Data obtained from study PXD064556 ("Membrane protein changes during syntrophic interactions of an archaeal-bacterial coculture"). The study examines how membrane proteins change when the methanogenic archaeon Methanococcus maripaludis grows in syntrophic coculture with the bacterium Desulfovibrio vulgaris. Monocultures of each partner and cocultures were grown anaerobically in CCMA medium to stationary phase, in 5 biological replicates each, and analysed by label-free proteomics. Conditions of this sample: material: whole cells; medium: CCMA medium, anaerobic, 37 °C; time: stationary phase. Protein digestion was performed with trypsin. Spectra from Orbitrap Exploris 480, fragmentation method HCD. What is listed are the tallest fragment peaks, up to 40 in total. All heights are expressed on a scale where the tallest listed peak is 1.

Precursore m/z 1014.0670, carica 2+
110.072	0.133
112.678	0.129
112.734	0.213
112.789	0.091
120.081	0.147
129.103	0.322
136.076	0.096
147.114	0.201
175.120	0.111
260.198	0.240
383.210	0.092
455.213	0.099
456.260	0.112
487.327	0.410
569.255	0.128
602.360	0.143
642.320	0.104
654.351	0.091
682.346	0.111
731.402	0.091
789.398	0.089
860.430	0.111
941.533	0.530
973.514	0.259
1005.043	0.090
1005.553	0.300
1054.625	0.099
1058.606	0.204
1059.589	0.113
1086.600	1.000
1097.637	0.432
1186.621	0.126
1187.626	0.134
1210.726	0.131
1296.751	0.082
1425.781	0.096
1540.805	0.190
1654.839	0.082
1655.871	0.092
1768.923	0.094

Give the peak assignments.
y1 (147.114) | y2 (260.198) | y5 (487.327) | y6 (602.360) | y7 (731.402) | y9 (941.533) | y10 (1054.625) | b4 (456.260) | b6 (642.320) | b7 (789.398) | b8 (860.430) | b9 (973.514) | b10 (1086.600) | b12 (1296.751) | b13 (1425.781) | b14 (1540.805) | b16 (1654.839) | y1-H2O (129.103) | a10 (1058.606) | precursor-NH3²⁺ (1005.553) | internal PLED (455.213) | imm. F (120.081)

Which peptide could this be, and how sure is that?
RGLEGEFALLPLEDGGLLK - firm

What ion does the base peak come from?
The peak at m/z 1086.600 is b10: the first 10 residues (RGLEGEFALL), charge 1+.

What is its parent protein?
Rhodanese-like domain protein (DVU_1368, Q72CB5, Nitratidesulfovibrio vulgaris), residues 351 to 369.